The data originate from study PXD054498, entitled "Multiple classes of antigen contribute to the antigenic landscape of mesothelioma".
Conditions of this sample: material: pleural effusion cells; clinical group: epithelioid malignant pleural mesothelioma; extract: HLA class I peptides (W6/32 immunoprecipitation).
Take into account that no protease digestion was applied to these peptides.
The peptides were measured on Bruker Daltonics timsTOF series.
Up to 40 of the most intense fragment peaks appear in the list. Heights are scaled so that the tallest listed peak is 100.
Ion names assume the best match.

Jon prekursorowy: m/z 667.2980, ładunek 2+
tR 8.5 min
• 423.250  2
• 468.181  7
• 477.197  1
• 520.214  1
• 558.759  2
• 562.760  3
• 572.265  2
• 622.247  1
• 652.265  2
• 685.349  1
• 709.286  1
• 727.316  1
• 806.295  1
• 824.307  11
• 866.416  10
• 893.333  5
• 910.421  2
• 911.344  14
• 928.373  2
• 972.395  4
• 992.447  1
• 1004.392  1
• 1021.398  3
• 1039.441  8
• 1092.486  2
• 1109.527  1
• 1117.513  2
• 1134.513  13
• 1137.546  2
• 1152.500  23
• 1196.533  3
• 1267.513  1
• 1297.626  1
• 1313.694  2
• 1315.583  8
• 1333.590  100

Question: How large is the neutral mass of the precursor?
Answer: In daltons, 1332.581, from (m/z − 1.00728) × 2.

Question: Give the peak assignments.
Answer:
m/z 423.25: y3 +KLY
m/z 866.42: y8
m/z 1109.53: y10 +QD
m/z 1196.53: y11 +S
m/z 468.18: b4
m/z 652.27: b6 +PS
m/z 709.29: b7 +G
m/z 824.31: b8 +D
m/z 911.34: b9 +S
m/z 1039.44: b10 +K
m/z 520.21: b10(2+)
m/z 1152.50: b11 +L
m/z 1092.49: y10-NH3
m/z 806.30: b8-H2O
m/z 893.33: b9-H2O
m/z 1134.51: b11-H2O
m/z 1333.59: precursor
m/z 572.27: PSGDSK internal

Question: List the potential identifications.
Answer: HSQDPSGDSKLY (99%)

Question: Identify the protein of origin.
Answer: Transcriptional regulator Kaiso (ZBTB33, Q86T24), residues 573 to 584.

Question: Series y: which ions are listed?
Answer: y3, y8, y10 and y11.

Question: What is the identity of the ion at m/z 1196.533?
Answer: What appears at m/z 1196.533 is y11, namely the last 11 residues (SQDPSGDSKLY), charge 1+.

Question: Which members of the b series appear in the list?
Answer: b4, b6, b7, b8, b9, b10 and b11.